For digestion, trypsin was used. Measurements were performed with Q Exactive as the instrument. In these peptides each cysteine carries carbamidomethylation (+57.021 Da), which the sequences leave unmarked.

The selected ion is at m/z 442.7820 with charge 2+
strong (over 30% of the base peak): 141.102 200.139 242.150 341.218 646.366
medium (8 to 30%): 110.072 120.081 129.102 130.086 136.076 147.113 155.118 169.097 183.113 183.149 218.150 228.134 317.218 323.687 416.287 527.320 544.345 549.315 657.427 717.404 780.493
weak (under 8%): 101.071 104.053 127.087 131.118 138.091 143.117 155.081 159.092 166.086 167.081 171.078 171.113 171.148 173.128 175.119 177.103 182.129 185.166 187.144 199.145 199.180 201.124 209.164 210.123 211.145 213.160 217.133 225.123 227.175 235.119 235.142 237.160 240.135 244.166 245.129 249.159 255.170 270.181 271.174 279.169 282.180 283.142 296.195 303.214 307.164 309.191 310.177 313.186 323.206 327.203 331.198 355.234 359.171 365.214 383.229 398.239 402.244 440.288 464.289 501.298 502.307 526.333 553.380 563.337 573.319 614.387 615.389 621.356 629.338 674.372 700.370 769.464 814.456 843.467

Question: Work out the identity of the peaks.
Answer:
147.113: y1
218.150: y2
317.218: y3
416.287: y4
544.345: y5
657.427: y6
228.134: b2
341.218: b3
129.102: y1-H2O
130.086: y1-NH3
201.124: y2-NH3
527.320: y5-NH3
210.123: b2-H2O
323.206: b3-H2O
200.139: a2
270.181: int VVA
327.203: int QVV
355.234: int LIQ
398.239: int QVVA
440.288: int IQVV
101.071: immonium Q

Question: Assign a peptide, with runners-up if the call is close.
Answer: NLIQVVAK (0.99)

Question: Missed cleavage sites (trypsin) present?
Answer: No.

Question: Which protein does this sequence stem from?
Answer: Dehydrogenase FUB6 (mig-4, Q7S2T5), residues 284 to 291.